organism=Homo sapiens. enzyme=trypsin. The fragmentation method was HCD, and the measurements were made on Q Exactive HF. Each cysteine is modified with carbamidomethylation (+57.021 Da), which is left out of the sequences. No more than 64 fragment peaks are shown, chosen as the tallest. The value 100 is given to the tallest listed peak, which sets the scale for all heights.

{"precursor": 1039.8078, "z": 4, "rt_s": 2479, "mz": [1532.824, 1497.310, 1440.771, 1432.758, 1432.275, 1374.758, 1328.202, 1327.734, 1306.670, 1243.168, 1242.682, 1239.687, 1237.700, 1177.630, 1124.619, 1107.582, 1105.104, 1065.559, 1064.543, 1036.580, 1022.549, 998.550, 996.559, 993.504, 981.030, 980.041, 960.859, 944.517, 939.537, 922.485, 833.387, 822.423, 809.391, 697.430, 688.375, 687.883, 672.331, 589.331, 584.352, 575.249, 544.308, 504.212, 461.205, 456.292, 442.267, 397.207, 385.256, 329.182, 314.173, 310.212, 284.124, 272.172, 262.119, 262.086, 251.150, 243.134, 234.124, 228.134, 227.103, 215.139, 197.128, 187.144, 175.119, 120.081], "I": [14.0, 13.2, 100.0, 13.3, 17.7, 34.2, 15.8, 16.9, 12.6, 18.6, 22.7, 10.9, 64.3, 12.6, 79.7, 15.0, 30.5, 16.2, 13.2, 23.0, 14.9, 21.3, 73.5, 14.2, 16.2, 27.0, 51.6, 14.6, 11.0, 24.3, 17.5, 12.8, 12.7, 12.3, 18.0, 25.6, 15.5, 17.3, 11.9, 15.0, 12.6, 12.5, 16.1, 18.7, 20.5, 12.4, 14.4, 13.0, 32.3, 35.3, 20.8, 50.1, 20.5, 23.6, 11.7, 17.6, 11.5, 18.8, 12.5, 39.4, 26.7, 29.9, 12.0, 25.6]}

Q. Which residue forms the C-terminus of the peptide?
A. R, arginine.

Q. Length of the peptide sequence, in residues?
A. Length: 37 residues.

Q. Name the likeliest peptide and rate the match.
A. LTLNFNM(ox)LEALPEGLFQHLAALESLHLQGNQLQALPR
Confidence: 99%
Not ruled out: none in contention

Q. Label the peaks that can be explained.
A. F immonium 120.081 | y1+ 175.119 | a2+ 187.144 | b2-H2O+ 197.128 | b2+ 215.139 | internal PE 227.103 | internal LN 228.134 | internal NF-CO 234.124 | internal LE 243.134 | internal HL 251.150 | internal NM(ox) 262.086 | internal NF 262.119 | y2+ 272.172 | internal PEG 284.124 | b3-H2O+ 310.212 | internal LEA 314.173 | internal TLN 329.182 | y3+ 385.256 | internal LPEG 397.207 | b4+ 442.267 | y4+ 456.292 | internal M(ox)LEA 461.205 | internal NM(ox)LE 504.212 | y5+ 584.352 | b5+ 589.331 | internal PEGLFQ 672.331 | y12++ 687.883 | y6+ 697.430 | b7-NH3+ 833.387 | y8+ 939.537 | y17++ 944.517 | y26+++ 960.859 | y18++ 980.041 | y9+ 996.559 | y27+++ 998.550 | y19++ 1036.580 | y20++ 1105.104 | y10-NH3+ 1107.582 | y10+ 1124.619 | y11+ 1237.700 | y22++ 1242.682 | y24++ 1327.734 | y12+ 1374.758 | y26-NH3++ 1432.275 | y26++ 1440.771 | y27++ 1497.310 | y28++ 1532.824

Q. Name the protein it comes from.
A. Carboxypeptidase N subunit 2 (CPN2, P22792), residues 126 to 162.

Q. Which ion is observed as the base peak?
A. The ion y26++ accounts for m/z 1440.771: the last 26 residues (PEGLFQHLAALESLHLQGNQLQALPR), charge 2+.